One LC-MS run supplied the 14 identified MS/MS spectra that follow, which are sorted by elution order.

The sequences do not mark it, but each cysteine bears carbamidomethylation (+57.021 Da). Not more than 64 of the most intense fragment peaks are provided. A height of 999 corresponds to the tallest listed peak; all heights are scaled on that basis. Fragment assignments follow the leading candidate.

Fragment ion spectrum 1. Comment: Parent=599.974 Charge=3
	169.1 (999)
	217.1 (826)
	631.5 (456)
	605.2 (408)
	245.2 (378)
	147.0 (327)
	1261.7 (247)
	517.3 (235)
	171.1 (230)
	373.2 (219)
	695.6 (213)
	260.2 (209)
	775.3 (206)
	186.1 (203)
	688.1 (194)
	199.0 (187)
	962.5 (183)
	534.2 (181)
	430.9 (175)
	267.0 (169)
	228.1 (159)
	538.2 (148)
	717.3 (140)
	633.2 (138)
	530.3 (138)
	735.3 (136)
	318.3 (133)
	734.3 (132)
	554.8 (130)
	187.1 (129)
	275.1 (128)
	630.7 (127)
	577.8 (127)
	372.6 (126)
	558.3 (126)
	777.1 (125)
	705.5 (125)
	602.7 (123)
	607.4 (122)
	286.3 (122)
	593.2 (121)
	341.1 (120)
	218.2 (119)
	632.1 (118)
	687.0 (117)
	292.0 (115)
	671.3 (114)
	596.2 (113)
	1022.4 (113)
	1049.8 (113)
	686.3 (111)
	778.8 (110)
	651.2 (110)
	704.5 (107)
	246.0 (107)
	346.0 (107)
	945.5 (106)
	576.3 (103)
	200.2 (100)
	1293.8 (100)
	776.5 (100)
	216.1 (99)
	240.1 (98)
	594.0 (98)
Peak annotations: 147.0 y1 +K; 260.2 y2 +I; 534.2 y4 +CN; 605.2 y5 +A; 704.5 y6 +V; 775.3 y7 +A; 602.7 y11(2+); 1261.7 y12 +G; 631.5 y12(2+); 695.6 y13(2+) +K; 777.1 y14(2+) +Y; 245.2 b2 +LM; 593.2 b5 +YKG; 1022.4 b9; 217.1 a2; 538.2 y10(2+) or b10-H2O(2+); 686.3 y6-H2O or y13-H2O(2+)
Possible peptides:
1) LMYKGEDGKAVACNIK as its M+1 isotope (0.99)
Matched intensity: 37%
Cleavages seen: 10 of 15
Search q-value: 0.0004
Order taken from the database: L1-M2, E6-K9, C13-N14

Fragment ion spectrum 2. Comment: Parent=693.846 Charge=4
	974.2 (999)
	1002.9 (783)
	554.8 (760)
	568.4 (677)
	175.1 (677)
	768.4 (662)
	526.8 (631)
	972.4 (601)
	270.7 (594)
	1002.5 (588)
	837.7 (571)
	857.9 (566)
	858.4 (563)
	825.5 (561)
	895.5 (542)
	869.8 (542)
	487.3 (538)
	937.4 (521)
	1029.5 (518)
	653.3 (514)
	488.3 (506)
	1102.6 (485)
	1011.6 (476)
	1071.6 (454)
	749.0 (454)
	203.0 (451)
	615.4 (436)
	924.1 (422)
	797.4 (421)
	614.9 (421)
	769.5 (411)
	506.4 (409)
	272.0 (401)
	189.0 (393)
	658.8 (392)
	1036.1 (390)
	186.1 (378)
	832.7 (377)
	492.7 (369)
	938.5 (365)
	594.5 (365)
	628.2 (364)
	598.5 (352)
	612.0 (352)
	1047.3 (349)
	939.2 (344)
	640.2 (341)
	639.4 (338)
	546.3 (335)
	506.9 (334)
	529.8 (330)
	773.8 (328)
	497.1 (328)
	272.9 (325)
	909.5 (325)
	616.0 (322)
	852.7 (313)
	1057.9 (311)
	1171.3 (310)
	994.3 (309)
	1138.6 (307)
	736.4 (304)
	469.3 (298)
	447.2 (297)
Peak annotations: 175.1 y1 +R; 487.3 y5; 615.4 y6 +Q; 1029.5 y10; 837.7 y15(2+); 974.2 y18(2+) +ASD; 1002.5 y19(2+) +G; 1102.6 y21(2+) +AE; 568.4 b6; 639.4 b7 +A; 768.4 b8 +E; 825.5 b9 +G; 469.3 y5-H2O or a5; 769.5 b8 isotope
Possible peptides:
1) LRGAVAAEGASDTEREEPTESQGLAAR as its M+1 isotope (0.99)
Matched intensity: 27%
Cleavages seen: 9 of 26
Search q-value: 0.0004
Order taken from the database: L1-A6, A10-D12, T13-E17, P18-S21, G23-A26

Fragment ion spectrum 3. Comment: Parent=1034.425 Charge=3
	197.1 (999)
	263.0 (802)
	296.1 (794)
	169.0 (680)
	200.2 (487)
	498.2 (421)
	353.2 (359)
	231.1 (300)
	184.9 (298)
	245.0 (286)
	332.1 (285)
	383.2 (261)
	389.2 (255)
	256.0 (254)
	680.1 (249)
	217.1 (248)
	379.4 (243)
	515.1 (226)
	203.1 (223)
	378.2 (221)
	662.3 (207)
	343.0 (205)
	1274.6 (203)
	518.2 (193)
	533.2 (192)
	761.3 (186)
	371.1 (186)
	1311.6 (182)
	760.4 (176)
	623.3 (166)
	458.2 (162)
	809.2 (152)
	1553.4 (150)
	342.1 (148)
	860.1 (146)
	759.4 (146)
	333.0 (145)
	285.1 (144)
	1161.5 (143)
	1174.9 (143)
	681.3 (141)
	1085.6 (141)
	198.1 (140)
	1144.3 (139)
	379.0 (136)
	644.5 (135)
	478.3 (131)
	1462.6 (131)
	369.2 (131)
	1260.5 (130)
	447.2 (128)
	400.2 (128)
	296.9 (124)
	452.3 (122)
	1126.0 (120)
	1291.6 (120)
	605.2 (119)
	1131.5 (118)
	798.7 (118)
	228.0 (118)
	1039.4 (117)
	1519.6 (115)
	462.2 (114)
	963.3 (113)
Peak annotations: 263.0 y2 +DE; 378.2 y3 +D; 623.3 y6 +SGT; 680.1 y7 +G; 809.2 y8 +E; 1553.4 y14; 200.2 b2 +AK; 1161.5 b11; 1039.4 b18(2+); 1311.6 b24(2+); 245.0 y2-H2O; 518.2 y5-H2O; 605.2 y6-H2O; 662.3 y7-H2O; 1291.6 y12-H2O; 478.3 b5-NH3; 681.3 y7 isotope
Possible peptides:
1) AKPVVSDFDSDEEQDEREQSEGSGTDDE as its M+1 isotope (0.90)
Matched intensity: 27%
Cleavages seen: 10 of 27
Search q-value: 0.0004
Order taken from the database: A1-K2, P3-D11, E12-Q14, D15-E18, Q19-S20, S23-G24, D27-E28

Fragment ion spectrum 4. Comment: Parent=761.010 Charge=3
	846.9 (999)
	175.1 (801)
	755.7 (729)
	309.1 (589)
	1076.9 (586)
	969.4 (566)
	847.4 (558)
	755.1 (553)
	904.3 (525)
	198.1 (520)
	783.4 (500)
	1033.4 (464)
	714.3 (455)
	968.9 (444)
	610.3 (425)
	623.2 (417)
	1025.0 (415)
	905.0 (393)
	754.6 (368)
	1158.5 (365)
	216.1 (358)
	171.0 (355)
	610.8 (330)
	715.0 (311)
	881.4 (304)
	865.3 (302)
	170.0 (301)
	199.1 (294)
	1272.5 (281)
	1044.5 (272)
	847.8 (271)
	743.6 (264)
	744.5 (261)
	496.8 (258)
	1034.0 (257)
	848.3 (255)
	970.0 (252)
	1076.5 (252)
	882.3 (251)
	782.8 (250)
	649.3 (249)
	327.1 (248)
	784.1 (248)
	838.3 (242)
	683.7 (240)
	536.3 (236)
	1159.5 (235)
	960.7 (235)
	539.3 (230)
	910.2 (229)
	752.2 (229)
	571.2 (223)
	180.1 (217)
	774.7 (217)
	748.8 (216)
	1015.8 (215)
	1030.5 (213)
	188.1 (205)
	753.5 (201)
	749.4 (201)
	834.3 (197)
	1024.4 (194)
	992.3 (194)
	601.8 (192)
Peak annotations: 175.1 y1 +R; 536.3 y4 +MMV; 623.2 y5 +S; 752.2 y6 +E; 881.4 y7 +E; 1044.5 y8 +Y; 1158.5 y9 +N; 714.3 y11(2+) +RI; 783.4 y12(2+) +H; 846.9 y13(2+) +Q; 904.3 y14(2+) +D; 968.9 y15(2+) +E; 1033.4 y16(2+) +Q; 1076.9 y17(2+) +S; 216.1 b2 +QS; 198.1 b2-H2O; 327.1 b3-NH3; 992.3 b8-NH3; 188.1 a2; 754.6 precursor-H2O(3+); 1159.5 y9 isotope
Possible peptides:
1) QSQEDQHRINYEESMMVR as its M+1 isotope (0.98)
Matched intensity: 40%
Cleavages seen: 14 of 17
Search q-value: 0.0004
Order taken from the database: R8-I9, M15-V17

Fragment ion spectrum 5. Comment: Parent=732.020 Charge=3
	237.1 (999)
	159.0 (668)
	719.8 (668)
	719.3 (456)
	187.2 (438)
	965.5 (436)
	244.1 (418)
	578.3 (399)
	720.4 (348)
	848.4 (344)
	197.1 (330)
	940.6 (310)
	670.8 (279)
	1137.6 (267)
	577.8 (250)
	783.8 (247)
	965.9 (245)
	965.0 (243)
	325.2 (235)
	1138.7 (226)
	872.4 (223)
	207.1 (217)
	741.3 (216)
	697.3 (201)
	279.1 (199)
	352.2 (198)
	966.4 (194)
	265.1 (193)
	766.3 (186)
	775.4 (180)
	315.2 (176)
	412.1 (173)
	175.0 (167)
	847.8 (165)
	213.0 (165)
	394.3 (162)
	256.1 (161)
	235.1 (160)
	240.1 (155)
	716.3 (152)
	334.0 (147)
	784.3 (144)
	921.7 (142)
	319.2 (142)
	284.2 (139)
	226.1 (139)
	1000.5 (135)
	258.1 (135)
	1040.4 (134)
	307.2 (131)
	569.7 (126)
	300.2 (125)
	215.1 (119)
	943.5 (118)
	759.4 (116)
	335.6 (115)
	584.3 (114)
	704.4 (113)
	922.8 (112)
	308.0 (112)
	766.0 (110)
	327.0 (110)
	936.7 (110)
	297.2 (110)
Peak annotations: 175.0 y1 +R; 319.2 y3 +SG; 716.3 y7; 872.4 y8 +R; 943.5 y9 +A; 577.8 y11(2+) +PN; 670.8 y12(2+) +W; 719.8 y13(2+) +P; 783.8 y14(2+) +Q; 848.4 y15(2+) +E; 921.7 y16(2+) +F; 965.5 y17(2+) +S; 265.1 b2 +TY; 352.2 b3 +S; 334.0 b3-H2O; 237.1 a2; 159.0 immonium W
Possible peptides:
1) TYSFEQPWPNARPATQSGR as its M+1 isotope (0.98)
Matched intensity: 37%
Cleavages seen: 12 of 18
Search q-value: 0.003
Order taken from the database: T1-Y2, P9-N10, P13-Q16, S17-G18

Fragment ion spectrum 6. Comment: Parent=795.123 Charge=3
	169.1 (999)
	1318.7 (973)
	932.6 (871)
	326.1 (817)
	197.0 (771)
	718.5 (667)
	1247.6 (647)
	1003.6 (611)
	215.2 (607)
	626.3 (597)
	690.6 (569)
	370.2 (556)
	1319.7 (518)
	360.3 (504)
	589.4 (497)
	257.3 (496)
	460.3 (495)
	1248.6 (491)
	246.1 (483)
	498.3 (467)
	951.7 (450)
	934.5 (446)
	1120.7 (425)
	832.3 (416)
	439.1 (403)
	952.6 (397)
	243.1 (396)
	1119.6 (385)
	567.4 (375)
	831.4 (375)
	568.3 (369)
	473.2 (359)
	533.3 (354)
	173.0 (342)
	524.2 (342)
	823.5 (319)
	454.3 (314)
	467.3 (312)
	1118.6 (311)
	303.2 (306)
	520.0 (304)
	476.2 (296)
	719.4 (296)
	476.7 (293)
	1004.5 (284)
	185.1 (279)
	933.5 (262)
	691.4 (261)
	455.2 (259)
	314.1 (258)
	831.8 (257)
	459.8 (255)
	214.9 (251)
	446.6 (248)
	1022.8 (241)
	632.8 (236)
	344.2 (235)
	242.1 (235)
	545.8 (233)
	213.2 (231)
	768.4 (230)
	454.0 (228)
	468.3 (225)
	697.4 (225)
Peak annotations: 246.1 y2 +VK; 460.3 y4 +TL; 589.4 y5 +E; 718.5 y6 +E; 831.4 y7 +L; 932.6 y8 +T; 1003.6 y9 +A; 1247.6 y11 +ED; 1318.7 y12 +A; 257.3 b2 +KK; 370.2 b3 +L; 498.3 b4 +Q; 626.3 b5 +K; 314.1 b5(2+); 951.7 b8 +PVE; 476.2 b8(2+); 632.8 b11(2+) +IAE; 690.6 b12(2+) +D; 1118.6 y10 or b20(2+); 719.4 y6 isotope; 933.5 y8 isotope; 1004.5 y9 isotope; 1248.6 y11 isotope; 1319.7 y12 isotope
Possible peptides:
1) KKLQKPVEIAEDATLEETLVK as its M+1 isotope (0.99)
Matched intensity: 45%
Cleavages seen: 15 of 20
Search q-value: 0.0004
Order taken from the database: P6-E8, T18-L19, V20-K21

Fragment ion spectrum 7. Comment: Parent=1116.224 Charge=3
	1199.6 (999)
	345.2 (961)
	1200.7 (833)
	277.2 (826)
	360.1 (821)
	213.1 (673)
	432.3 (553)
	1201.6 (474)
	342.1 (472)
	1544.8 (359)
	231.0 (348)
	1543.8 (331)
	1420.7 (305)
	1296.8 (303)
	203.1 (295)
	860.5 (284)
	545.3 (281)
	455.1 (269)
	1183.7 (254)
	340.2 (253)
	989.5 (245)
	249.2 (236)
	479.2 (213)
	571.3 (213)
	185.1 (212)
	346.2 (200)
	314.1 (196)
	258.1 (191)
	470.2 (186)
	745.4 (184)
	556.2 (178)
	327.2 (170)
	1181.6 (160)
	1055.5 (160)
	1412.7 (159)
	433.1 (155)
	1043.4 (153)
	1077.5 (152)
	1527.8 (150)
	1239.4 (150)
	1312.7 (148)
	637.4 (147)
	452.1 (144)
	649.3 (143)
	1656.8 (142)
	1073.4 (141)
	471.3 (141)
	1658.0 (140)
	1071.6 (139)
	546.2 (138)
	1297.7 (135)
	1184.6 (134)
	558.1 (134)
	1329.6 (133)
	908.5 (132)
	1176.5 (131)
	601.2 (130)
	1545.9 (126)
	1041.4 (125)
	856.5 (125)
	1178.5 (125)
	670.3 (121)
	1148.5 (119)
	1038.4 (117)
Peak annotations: 345.2 y3 +PTK; 432.3 y4 +S; 545.3 y5 +L; 745.4 y7 +TV; 860.5 y8 +D; 989.5 y9 +E; 1199.6 y11 +PL; 1543.8 y14 +NTE; 1656.8 y15 +I; 1420.7 y25(2+); 231.0 b2 +ET; 1077.5 b9; 1176.5 b10 +V; 327.2 y3-H2O; 1181.6 y11-H2O; 1412.7 y13-NH3; 213.1 b2-H2O; 360.1 b3-H2O; 203.1 a2; 479.2 a4; 1148.5 a10; 1200.7 y11 isotope
Possible peptides:
1) ETFEPEDKTVKQEQINTEPLEDTVLSPTK as its M+1 isotope (0.85)
2) ETFEPEDKTVKQEQIN(+0.98)TEPLEDTVLSPTK (0.05)
Either deamidation, or the instrument picked a heavier isotope.
Matched intensity: 50%
Cleavages seen: 13 of 28
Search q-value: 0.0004
Order taken from the database: E1-T2, F3-E4, P5-T9, K11-Q14, N16-E18, P19-L20, T23-V24, P27-K29

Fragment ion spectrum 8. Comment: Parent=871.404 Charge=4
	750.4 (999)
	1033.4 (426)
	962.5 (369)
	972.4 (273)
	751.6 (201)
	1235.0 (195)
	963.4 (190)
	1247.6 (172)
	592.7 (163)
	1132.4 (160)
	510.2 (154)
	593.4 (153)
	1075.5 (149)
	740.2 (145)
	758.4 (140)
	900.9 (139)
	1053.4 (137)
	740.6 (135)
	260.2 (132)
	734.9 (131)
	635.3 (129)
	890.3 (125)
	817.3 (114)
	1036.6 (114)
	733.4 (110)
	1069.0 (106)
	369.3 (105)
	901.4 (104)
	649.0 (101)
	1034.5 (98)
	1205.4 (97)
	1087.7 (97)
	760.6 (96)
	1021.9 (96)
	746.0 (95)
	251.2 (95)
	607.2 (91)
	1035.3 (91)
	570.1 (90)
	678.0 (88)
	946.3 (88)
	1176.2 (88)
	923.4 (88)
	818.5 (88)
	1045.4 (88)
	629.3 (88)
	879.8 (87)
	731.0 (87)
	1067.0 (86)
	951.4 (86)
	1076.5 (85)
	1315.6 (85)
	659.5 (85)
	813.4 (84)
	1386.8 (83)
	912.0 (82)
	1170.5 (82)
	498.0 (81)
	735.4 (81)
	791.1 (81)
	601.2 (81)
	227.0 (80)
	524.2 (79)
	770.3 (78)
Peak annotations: 260.2 y2 +IK; 510.2 y4 +SY; 817.3 y6 +FC; 946.3 y7 +E; 1033.4 y8 +S; 1132.4 y9 +V; 1247.6 y10 +D; 770.3 y12(2+) +KY; 635.3 b5; 750.4 b6 +D; 962.5 b8 +PD; 1075.5 b9 +L; 972.4 b16(2+); 1036.6 b17(2+) +K; 1315.6 a11; 751.6 b6 isotope; 963.4 b8 isotope; 1034.5 y8 isotope; 1076.5 b9 isotope
Possible peptides:
1) DLLRHDPDLHMHQGYDKYDVSEFCSYIK as its M+1 isotope (0.99)
Matched intensity: 47%
Cleavages seen: 13 of 27
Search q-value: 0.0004
Order taken from the database: D1-H5, P7-D8, H10-D16, F23-C24, S25-Y26, I27-K28

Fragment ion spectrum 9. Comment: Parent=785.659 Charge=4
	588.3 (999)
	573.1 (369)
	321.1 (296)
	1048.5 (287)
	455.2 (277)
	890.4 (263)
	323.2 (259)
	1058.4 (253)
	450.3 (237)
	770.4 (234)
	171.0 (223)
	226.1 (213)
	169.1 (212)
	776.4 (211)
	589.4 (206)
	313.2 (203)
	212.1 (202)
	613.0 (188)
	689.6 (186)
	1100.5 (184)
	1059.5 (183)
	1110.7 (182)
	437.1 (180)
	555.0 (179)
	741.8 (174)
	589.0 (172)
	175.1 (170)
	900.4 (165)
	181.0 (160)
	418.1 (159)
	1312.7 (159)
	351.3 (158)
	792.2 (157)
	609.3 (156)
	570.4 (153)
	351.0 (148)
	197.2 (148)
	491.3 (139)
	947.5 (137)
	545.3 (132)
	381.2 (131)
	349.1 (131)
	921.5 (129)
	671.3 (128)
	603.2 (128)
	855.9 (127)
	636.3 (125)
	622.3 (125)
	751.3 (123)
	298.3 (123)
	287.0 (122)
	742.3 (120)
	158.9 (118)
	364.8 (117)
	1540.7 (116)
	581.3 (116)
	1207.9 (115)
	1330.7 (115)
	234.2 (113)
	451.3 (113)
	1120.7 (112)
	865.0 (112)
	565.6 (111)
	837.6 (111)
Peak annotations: 234.2 y2 +SK; 321.1 y3 +S; 491.3 y5 +LG; 588.3 y6 +P; 776.4 y8 +ST; 890.4 y9 +N; 947.5 y10 +G; 1048.5 y11 +T; 573.1 y12(2+) +P; 287.0 b4; 455.2 b6 +PA; 609.3 b8 +PG; 671.3 y7-H2O; 212.1 b3-H2O; 437.1 b6-H2O; 581.3 a8; 1058.4 b13-H2O or y22-H2O(2+)
Possible peptides:
1) ASAGPAPGPVVTAEGLHPSLPSPTGNSTPLGSSK as its M+1 isotope (0.90)
Matched intensity: 37%
Cleavages seen: 12 of 33
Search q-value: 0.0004
Order taken from the database: A1-G4, P5-A6, P7-G8, P9-S22, S27-T28, L30-G31, S33-K34

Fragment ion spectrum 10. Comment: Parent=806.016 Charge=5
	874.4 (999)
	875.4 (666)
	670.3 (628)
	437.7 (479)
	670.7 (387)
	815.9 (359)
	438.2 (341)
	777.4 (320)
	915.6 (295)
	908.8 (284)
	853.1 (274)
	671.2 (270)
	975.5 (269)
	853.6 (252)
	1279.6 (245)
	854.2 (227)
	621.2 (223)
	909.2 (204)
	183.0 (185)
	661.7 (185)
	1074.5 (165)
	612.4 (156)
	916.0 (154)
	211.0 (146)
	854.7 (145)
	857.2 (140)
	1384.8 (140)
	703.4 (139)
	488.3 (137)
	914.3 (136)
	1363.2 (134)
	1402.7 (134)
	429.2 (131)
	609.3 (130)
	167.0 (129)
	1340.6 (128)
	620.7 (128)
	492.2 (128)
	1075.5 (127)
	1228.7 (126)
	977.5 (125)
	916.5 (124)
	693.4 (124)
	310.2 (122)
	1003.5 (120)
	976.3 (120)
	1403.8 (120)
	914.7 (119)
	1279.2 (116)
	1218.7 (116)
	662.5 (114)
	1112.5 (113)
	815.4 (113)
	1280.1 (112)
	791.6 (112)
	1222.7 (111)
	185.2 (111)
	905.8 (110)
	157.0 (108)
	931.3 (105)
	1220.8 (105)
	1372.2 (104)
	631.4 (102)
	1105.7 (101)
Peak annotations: 777.4 y7; 874.4 y8 +P; 437.7 y8(2+); 975.5 y9 +T; 488.3 y9(2+); 1074.5 y10 +V; 791.6 y15(2+); 609.3 b5; 492.2 b8(2+) +NME; 1112.5 b9 +E; 620.7 b10(2+) +K; 670.3 b11(2+) +V; 1279.6 b21(2+); 914.7 b23(3+) +PS; 1222.7 b20(2+) or b10-H2O; 875.4 y8 isotope; 976.3 y9 isotope; 1075.5 y10 isotope
Possible peptides:
1) RLSHDNMEEKVPWVCPRPLVLPSPLVTPGSNSQER as its M+1 isotope (0.90)
Matched intensity: 40%
Cleavages seen: 12 of 34
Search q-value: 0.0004
Order taken from the database: R1-D5, N6-E8, P12-V20, P22-S23, P24-L25, G29-R35

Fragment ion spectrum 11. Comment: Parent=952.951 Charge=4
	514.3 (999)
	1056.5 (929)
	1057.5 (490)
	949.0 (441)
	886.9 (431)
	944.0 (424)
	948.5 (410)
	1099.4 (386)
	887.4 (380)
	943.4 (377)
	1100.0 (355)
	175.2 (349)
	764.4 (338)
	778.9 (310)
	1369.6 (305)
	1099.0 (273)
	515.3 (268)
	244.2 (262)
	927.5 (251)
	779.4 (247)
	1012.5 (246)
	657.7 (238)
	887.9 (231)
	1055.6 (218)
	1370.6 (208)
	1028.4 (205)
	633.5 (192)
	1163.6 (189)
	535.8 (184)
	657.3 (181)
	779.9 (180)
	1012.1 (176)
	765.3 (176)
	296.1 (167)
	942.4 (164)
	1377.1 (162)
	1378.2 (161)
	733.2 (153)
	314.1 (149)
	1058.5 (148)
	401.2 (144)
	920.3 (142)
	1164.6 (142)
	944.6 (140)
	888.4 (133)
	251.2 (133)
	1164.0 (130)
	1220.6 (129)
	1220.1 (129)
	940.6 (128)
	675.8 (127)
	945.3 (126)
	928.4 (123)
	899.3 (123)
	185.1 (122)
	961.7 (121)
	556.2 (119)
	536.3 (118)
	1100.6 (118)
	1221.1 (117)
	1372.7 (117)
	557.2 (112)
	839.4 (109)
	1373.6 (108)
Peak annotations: 175.2 y1 +R; 401.2 y3 +PE; 514.3 y4 +L; 535.8 y9(2+); 778.9 y13(2+); 886.9 y15(2+) +TD; 944.0 y16(2+) +L; 1012.5 y17(2+) +H; 1055.6 y18(2+) +S; 1099.4 y19(2+) +S; 1163.6 y20(2+) +E; 1220.6 y21(2+) +L; 1377.1 y24(2+) +PSE; 244.2 b2 +RS; 633.5 b5 +IFE; 764.4 b6 +M; 927.5 b7 +Y; 1056.5 b8 +E; 940.6 y8-NH3; 1369.6 b11 or b23(2+); 948.5 precursor-H2O(4+); 515.3 y4 isotope; 765.3 b6 isotope; 928.4 b7 isotope; 1057.5 b8 isotope
Possible peptides:
1) RSIFEMYEPSELESSHLTDQDNEIRATDLPER as its M+1 isotope (0.98)
Matched intensity: 54%
Cleavages seen: 17 of 31
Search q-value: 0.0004
Order taken from the database: R1-S2, I3-E5, P9-E11, T18-D19, Q20-E23, I24-D28, P30-E31

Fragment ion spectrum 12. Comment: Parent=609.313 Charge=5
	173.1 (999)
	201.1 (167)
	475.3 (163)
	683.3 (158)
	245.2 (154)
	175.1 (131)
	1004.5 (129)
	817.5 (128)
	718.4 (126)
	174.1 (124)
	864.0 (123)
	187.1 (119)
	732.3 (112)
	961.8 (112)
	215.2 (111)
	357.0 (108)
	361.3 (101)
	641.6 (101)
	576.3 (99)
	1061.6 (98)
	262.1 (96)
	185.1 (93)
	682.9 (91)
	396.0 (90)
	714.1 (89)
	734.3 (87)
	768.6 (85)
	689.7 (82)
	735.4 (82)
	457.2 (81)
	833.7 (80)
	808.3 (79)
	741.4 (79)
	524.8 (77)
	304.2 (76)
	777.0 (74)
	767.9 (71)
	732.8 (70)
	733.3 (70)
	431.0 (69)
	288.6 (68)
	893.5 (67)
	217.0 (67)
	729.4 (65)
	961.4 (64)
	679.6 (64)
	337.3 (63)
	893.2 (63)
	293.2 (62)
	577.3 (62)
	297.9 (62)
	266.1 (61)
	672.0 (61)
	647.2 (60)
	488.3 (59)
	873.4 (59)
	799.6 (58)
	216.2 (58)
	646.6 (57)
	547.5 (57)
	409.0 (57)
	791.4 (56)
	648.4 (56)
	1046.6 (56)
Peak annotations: 175.1 y1 +R; 262.1 y2 +S; 361.3 y3 +V; 475.3 y4 +N; 576.3 y5 +T; 817.5 y7 +QL; 1061.6 y9 +LM; 833.7 y21(3+); 201.1 b2 +SL; 729.4 b13(2+); 245.2 y2-NH3; 457.2 y4-H2O; 173.1 a2
Possible peptides:
1) SLEDVTAEYIHKAEHEKLMQLTNVSR as its M+1 isotope (0.99)
Matched intensity: 37%
Cleavages seen: 10 of 25
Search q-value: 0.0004
Order taken from the database: S1-L2, E3-V5, T6-A13, E14-K17, L18-M19, Q20-L21

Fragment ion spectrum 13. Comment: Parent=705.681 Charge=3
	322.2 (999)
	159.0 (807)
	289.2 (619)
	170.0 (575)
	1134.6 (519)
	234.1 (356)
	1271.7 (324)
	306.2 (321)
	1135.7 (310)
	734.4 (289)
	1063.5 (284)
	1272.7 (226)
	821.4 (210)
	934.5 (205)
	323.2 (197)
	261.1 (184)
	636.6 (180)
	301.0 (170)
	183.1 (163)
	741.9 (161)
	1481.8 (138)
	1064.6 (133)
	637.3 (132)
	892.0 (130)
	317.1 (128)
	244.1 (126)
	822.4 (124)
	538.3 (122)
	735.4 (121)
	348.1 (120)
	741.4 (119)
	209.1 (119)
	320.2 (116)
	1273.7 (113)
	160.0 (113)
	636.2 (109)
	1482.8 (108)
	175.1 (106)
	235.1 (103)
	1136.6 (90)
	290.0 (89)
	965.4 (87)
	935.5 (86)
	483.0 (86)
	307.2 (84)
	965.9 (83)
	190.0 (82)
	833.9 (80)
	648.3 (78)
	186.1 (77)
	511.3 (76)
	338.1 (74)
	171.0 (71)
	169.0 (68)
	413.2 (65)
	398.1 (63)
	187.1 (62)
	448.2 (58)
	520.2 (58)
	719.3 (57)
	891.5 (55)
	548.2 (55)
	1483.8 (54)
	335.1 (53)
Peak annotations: 175.1 y1 +R; 322.2 y2 +F; 538.3 y4 +TD; 637.3 y5 +V; 734.4 y6 +P; 821.4 y7 +S; 934.5 y8 +L; 1063.5 y9 +E; 1134.6 y10 +A; 1271.7 y11 +H; 636.6 y11(2+); 1481.8 y13 +PI; 741.9 y13(2+); 833.9 y15(2+) +GQ; 891.5 y16(2+) +N(+0.98); 965.4 y17(2+) +F; 648.3 b11(2+); 520.2 y4-H2O; 306.2 a2; 159.0 immonium W; 735.4 y6 isotope; 822.4 y7 isotope; 935.5 y8 isotope; 1064.6 y9 isotope; 1135.7 y10 isotope; 1272.7 y11 isotope; 1482.8 y13 isotope
Possible peptides:
1) WFN(+0.98)GQPIHAELSPVTDFR (0.85)
Matched intensity: 56%
Cleavages seen: 14 of 17
Order taken from the database: G4-Q5, P6-I7, T15-D16

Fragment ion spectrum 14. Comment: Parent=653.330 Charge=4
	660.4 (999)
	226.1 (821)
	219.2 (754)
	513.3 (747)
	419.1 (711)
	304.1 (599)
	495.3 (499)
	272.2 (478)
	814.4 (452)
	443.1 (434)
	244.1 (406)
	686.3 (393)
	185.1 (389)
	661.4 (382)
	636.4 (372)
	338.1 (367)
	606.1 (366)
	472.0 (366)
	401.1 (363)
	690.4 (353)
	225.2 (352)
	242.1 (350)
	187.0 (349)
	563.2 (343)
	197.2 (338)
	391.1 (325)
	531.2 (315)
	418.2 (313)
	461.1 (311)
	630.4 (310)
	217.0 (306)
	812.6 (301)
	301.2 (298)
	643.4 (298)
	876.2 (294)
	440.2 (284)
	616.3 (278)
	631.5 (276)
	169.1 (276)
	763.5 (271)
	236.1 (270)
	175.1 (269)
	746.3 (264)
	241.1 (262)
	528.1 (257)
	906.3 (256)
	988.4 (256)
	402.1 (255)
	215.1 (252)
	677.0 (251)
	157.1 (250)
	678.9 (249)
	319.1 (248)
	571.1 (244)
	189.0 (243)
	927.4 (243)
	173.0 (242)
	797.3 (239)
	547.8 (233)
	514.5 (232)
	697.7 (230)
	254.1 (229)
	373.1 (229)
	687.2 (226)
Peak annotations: 563.2 y4; 763.5 y6 +SL; 876.2 y7 +L; 690.4 y11(2+); 797.3 y13(2+) +DV; 927.4 y16(2+) +AGM; 242.1 b2 +KL; 513.3 b5 +PSS; 660.4 b6 +F; 643.4 b6-NH3; 495.3 y8(2+) or b5-H2O; 514.5 b5 isotope; 661.4 b6 isotope
Possible peptides:
1) KLPSSFPAGMDVDKFLLSLHYDE as its M+1 isotope (0.99)
Matched intensity: 23%
Cleavages seen: 9 of 22
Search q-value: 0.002
Order taken from the database: K1-L2, P3-S5, A8-M10, D11-V12, D13-L16, S18-L19, H20-E23

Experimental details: organism=Homo sapiens. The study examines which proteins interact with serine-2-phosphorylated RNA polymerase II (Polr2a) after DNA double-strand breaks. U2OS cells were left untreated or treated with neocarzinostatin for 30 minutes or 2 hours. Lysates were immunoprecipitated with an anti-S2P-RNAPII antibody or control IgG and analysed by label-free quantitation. Sample conditions: strain: U2OS; material: cell lysate immunoprecipitate; treatment: neocarzinostatin; time: 2 h; antibody: S2P-RNAPII; extract: immunoprecipitation, on-bead digestion. The sample was digested using trypsin. Instrument = Orbitrap Fusion Lumos; fragmentation = HCD. Fragment m/z values are accurate only to about 0.5.